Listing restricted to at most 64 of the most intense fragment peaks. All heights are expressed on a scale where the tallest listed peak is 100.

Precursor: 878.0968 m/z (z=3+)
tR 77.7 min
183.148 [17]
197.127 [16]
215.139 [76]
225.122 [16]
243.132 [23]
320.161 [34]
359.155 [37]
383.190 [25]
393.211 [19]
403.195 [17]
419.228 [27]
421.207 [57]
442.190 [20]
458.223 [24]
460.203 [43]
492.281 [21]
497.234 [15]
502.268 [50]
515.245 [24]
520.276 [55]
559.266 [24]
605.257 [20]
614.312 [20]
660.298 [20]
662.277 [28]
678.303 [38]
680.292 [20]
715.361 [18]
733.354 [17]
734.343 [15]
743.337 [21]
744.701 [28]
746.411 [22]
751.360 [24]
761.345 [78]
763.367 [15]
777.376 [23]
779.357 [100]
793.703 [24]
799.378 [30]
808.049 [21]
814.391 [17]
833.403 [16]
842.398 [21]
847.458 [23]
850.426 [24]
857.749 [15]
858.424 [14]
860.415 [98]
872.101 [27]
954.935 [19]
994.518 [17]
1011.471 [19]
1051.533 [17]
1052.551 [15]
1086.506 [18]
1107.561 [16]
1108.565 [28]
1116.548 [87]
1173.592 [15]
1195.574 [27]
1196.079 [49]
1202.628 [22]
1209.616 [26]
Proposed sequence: no confident match

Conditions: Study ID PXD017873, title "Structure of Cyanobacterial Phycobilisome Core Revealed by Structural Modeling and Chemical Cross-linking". Taxonomy: Synechocystis sp. PCC 6803 substr. GT-S. The study aims to model the structure of the cyanobacterial phycobilisome core and its coupling to the photosystems. Isolated phycobilisome core preparations were cross-linked with an isotope-coded cross-linker, and the cross-links were identified by mass spectrometry. The cross-link restraints were combined with homology modeling. Sample details: treatment: BS3 chemical cross-linking. Digestion: trypsin. Instrument for these spectra: Q Exactive HF.